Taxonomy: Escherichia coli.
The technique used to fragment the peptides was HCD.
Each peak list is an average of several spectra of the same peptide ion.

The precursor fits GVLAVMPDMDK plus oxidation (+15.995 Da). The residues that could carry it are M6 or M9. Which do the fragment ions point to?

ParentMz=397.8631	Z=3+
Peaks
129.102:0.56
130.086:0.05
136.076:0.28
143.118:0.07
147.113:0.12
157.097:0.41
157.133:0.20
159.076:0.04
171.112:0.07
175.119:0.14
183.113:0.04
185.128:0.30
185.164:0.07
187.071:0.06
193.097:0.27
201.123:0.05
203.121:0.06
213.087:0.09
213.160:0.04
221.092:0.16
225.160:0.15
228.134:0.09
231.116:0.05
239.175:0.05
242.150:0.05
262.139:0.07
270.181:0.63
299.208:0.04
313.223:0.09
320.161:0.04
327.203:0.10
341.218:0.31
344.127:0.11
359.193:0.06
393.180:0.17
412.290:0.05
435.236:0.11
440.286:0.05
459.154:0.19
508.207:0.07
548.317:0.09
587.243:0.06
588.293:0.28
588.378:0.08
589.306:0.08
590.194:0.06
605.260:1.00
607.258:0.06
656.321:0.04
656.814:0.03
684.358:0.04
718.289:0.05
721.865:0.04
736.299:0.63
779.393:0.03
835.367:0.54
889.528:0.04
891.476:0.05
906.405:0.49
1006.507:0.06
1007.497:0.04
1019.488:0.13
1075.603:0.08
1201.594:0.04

The observation of y3 at 393.180, y4 at 508.207 and y5 at 605.260 is consistent with M6 and inconsistent with M9. The residue carrying it is M6: GVLAVM[Oxidation]PDMDK.

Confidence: very high, 99%
Peak annotations:
mz,ion
129.102,a2
130.086,y1-NH3
147.113,y1
157.097,b2
262.139,y2
270.181,b3
313.223,a4
341.218,b4
344.127,int(PDM)
393.180,y3
412.290,a5
440.286,b5
459.154,int(PDMD)
508.207,y4
587.243,y5-H2O
605.260,y5